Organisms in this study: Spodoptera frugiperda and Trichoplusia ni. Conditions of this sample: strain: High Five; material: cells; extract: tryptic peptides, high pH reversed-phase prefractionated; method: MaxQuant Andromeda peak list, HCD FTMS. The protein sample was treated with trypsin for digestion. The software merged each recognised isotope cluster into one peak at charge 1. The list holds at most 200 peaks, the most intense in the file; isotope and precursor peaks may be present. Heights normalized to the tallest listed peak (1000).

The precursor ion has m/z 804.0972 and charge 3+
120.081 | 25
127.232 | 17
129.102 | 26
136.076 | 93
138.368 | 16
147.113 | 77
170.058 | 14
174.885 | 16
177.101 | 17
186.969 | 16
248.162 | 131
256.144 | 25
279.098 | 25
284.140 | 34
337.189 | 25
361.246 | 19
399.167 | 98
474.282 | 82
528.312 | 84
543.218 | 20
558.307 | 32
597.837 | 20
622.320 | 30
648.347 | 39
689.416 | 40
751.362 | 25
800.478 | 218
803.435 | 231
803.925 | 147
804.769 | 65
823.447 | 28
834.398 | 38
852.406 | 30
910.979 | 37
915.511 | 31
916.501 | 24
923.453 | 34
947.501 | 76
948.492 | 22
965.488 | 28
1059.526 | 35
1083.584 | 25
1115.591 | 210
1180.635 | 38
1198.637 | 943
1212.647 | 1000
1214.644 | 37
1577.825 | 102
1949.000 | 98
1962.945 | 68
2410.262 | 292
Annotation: y1 +K 147.11; y2 +T 248.16; y3 +I 361.25; y8 947.50; y10 +PA 1115.59; y10²⁺ 558.31; y11 +P 1212.65; b4 474.28; b7 +PTK 800.48; b10 +PWD 1198.64; b11²⁺ +P 648.35; b14 +PAN 1577.83; b17 +IEE 1949.00; y1-H2O 129.10; b10-H2O 1180.64; a2 177.10; int. PW-CO 256.14; int. PW 284.14; int. PWD 399.17; int. PPANIE 622.32; imm(F) 120.08
Leading candidate: GFLRPTKPWDPPANIEETITK
Conf.: 99%
Chemical formula: C111H172N28O32 | Monoisotopic mass: 2409.2692 Da | Explained intensity: 68% | Backbone bonds with an ion: 10 of 20 | From protein: Large ribosomal subunit protein mL50 (LOC113508802, A0A7E5X3E0) | Position in protein: 44-64 | Observed mass: 2409.270 Da | Residues whose order the peaks leave open: G1-R4, P5-K7, P8-D10, P12-A13, I15-E17